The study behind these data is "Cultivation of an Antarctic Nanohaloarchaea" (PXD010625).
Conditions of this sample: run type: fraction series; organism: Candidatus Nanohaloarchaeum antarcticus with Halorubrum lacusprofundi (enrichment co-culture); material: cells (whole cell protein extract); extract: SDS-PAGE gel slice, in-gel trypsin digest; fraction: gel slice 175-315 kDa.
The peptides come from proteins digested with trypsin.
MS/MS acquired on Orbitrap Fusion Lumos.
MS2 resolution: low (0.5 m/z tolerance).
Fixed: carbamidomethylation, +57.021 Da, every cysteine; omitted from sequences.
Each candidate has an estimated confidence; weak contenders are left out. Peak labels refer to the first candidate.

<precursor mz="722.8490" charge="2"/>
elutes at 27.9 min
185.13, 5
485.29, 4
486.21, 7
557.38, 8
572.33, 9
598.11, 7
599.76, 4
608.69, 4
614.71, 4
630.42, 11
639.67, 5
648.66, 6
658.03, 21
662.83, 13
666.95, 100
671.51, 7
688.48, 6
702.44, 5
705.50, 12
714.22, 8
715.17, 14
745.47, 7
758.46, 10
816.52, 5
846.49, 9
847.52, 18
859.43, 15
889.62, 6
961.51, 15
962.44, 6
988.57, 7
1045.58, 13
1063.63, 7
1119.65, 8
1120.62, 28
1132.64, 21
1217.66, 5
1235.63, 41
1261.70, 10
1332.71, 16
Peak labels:
* 630.42 = y6
* 745.47 = y7
* 846.49 = y8
* 961.51 = y9
* 1119.65 = y11
* 1045.58 = y10-NH3
* 1217.66 = y12-NH3
* 962.44 = y9 13C
Putative peptide: IPDGTDTDLEAAAR
Confidence in the match: 90%
Other contenders: none in contention
PTMs: none | Formula: C59H97N17O25 | Calculated mass: 1443.6842 Da | Precursor mass error: -0.5 ppm | Share of listed intensity explained: 15% | Cleavages seen: 5 of 13 | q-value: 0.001 | Neutral mass: 1443.683 Da